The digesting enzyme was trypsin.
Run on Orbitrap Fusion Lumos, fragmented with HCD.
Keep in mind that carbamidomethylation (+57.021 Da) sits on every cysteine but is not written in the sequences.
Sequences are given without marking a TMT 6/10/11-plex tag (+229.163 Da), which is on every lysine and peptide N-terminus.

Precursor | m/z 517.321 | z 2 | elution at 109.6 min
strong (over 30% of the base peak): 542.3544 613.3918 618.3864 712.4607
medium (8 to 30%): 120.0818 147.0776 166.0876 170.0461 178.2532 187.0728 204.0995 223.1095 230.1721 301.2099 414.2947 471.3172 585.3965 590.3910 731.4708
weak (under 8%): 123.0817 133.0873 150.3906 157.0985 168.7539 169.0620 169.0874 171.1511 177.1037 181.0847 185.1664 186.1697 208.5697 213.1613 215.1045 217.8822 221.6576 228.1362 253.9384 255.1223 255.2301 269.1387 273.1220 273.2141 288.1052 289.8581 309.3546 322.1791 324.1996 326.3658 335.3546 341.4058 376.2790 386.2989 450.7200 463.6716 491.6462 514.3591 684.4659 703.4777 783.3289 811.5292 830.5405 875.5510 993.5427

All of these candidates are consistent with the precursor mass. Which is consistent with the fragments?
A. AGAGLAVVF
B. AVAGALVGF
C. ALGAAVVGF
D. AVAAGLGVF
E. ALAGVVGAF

Candidate C: ALGAAVVGF. The counts of b and y ions that match are 2 for A, 7 for B, 10 for C, 6 for D and 4 for E.

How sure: 99%
What each peak is: 166.0876 = y1; 223.1095 = y2; 322.1791 = y3; 301.2099 = b1; 414.2947 = b2; 471.3172 = b3; 542.3544 = b4; 613.3918 = b5; 712.4607 = b6; 811.5292 = b7; 273.2141 = a1; 386.2989 = a2; 514.3591 = a4; 585.3965 = a5; 684.4659 = a6; 157.0985 = internal VG; 120.0818 = imm F; 230.1721 = intact tag